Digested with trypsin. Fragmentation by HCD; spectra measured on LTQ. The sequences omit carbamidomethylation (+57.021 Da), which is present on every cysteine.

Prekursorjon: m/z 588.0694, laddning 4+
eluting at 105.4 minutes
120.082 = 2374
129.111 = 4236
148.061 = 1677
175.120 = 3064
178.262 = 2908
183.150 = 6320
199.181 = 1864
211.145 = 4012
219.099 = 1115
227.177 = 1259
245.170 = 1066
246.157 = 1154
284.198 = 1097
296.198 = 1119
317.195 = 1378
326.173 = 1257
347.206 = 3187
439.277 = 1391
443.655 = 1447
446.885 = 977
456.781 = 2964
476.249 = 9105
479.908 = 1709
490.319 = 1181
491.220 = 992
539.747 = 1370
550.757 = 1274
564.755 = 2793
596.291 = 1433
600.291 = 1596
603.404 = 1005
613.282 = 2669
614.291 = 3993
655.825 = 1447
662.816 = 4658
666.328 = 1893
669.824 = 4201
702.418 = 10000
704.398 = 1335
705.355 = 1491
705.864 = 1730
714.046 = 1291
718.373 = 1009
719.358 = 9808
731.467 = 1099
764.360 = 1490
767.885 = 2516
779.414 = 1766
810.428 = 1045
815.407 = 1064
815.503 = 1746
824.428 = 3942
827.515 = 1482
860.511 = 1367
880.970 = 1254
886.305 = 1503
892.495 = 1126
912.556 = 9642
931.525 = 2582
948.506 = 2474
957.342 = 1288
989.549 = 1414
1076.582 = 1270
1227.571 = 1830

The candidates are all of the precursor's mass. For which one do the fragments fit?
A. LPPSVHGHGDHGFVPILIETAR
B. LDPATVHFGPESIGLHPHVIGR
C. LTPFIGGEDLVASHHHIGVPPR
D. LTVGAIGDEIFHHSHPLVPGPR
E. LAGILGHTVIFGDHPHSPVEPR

A, which is LPPSVHGHGDHGFVPILIETAR.

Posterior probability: 99%
Fragment ions: 175.120: y(1) | 246.157: y(2) | 347.206: y(3) | 476.249: y(4) | 702.418: y(6) | 815.503: y(7) | 912.556: y(8) | 456.781: y(8)++ | 211.145: b(2) | 596.291: b(12)++ | 669.824: b(13)++ | 446.885: b(13)+++ | 719.358: b(14)++ | 479.908: b(14)+++ | 767.885: b(15)++ | 824.428: b(16)++ | 880.970: b(17)++ | 183.150: a(2) | 199.181: int(IL-CO) | 227.177: int(IL) | 120.082: imm F